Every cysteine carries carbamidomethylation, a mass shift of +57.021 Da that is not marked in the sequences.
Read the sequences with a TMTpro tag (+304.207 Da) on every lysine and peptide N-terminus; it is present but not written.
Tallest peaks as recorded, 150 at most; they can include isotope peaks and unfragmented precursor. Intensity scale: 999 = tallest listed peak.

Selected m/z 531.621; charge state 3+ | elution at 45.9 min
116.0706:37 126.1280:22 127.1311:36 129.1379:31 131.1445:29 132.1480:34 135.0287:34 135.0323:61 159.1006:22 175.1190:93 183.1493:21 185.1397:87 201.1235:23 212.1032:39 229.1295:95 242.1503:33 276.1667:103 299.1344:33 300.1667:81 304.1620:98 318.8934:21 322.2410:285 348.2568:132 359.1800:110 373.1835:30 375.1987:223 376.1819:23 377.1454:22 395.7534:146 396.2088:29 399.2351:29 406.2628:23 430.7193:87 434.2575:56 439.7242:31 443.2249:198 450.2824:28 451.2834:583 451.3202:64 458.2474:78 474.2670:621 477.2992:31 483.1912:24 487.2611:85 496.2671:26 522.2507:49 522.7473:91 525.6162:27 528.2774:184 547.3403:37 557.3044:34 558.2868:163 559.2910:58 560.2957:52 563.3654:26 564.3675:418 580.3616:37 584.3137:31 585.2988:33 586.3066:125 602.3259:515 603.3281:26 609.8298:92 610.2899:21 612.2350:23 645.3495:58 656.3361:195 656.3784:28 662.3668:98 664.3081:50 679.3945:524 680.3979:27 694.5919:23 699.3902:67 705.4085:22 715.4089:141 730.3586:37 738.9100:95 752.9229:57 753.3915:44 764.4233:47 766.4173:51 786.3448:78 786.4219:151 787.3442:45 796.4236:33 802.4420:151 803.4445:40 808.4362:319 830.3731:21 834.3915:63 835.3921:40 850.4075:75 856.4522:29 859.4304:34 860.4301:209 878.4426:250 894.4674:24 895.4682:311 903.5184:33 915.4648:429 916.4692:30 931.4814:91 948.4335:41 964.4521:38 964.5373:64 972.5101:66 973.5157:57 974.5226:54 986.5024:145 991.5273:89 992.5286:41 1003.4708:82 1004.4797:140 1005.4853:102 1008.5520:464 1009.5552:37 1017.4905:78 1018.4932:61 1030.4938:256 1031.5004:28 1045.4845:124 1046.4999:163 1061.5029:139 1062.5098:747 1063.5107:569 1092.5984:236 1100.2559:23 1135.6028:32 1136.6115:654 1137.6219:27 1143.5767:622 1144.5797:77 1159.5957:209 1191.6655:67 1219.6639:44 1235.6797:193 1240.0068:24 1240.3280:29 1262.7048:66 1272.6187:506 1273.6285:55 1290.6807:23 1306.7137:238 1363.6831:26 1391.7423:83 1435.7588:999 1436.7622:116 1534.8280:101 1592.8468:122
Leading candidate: ELDESLQVAER
Estimated confidence: 99%
Also possible: none found
Elemental formula: C61[13C]7H114N16[15N]2O25
Backbone bonds with an ion: 10 of 10
Protein: Clusterin (CLU, P10909)
Protein's organism: Homo sapiens
Assigned peaks:
* 1435.7588 = c10
* 1136.6115 = c7
* 1143.5767 = z10
* 474.2670 = y4
* 451.2834 = c1
* 679.3945 = c3
* 602.3259 = y5
* 1008.5520 = c6
* 915.4648 = z8
* 564.3675 = c2
* 808.4362 = c4
* 895.4682 = c5
* 1030.4938 = z9
* 878.4426 = b5
* 1306.7137 = c9
* 375.1987 = y3
* 1159.5957 = y10
* 860.4301 = b5-H2O
* 1235.6797 = c8
* 802.4420 = y7
* 715.4089 = y6
* 586.3066 = z5
* 1592.8468 = precursor
* 1436.7622 = c10 M+1
* 359.1800 = z3
* 304.1620 = y2
* 662.3668 = b3
* 175.1190 = y1
* 931.4814 = y8
* 991.5273 = b6
* 458.2474 = z4
* 1144.5797 = z10+H
* 699.3902 = z6
* 434.2575 = b1
* 992.5286 = b6 M+1
* 803.4445 = y7 M+1
* 1009.5552 = c6 M+1
* 547.3403 = b2
* 127.1311 = reporter
* 132.1480 = reporter
* 242.1503 = int(LQ)
* 585.2988 = y5-NH3
* 1135.6028 = c7-H
* 584.3137 = y5-H2O
* 129.1379 = reporter
* 916.4692 = z8+H
* 131.1445 = reporter
* 1031.5004 = z9+H
* 680.3979 = c3 M+1
* 525.6162 = precursor-H2O+++
* 1137.6219 = c7 M+1
* 603.3281 = y5 M+1
* 894.4674 = c5-H
* 201.1235 = int(SL)
* 406.2628 = a1
* 126.1280 = reporter
* 159.1006 = z1

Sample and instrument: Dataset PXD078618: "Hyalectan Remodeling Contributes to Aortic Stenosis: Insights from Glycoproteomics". Organism(s): Homo sapiens. Sample details: material: aortic valve leaflet; extract: guanidine HCl extract, glycopeptide enriched (HILIC-Z); multiplexed groups: control valve, noncalcified and calcified regions of diseased valve, pooled reference. Cleavage enzyme: trypsin. Measured on Orbitrap Ascend (EThcD).